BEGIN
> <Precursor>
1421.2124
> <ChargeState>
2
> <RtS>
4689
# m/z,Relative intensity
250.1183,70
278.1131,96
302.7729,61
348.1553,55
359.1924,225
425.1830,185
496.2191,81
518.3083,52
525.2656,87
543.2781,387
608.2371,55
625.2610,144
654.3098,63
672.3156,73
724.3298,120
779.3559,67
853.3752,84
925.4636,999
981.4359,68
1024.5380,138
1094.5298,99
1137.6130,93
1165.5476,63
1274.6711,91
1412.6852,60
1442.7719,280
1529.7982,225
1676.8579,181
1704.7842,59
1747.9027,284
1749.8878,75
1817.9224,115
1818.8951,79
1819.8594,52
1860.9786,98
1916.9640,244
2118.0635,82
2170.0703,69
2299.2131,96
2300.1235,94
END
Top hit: NYFAEVEQIAFSPAHLVPGVEPSPDK
Estimated probability: 99%
Also possible: n/a
Molecular formula: C131H193N31O40; Calculated monoisotopic mass: 2840.4021 Da; Error: +2.9 ppm; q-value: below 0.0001; Protein: Catalase (Cat, P17336); Observed mass: 2840.410 Da
Annotation:
ion	m/z
y3	359.1924
y5	543.2781
y6	672.3156
y9	925.4636
y10	1024.5380
y11	1137.6130
y12	1274.6711
y14	1442.7719
y15	1529.7982
y16	1676.8579
y17	1747.9027
y18	1860.9786
y20	2118.0635
b2	278.1131
b3	425.1830
b4	496.2191
b5	625.2610
b6	724.3298
b7	853.3752
b8	981.4359
b9	1094.5298
b10	1165.5476
b15	1704.7842
b17	1916.9640
b20	2170.0703
y5-H2O	525.2656
y6-H2O	654.3098
b5-NH3	608.2371
a2	250.1183
precursor-NH3(2+)	1412.6852
internal-FAE	348.1553
internal-PAHLV	518.3083

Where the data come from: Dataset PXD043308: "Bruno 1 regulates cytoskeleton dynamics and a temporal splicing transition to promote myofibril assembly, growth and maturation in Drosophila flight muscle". The sample was taken from Drosophila melanogaster. The sample: material: flight muscle. Digestion protease: trypsin. Note that the data were acquired on Q Exactive HF with HCD fragmentation.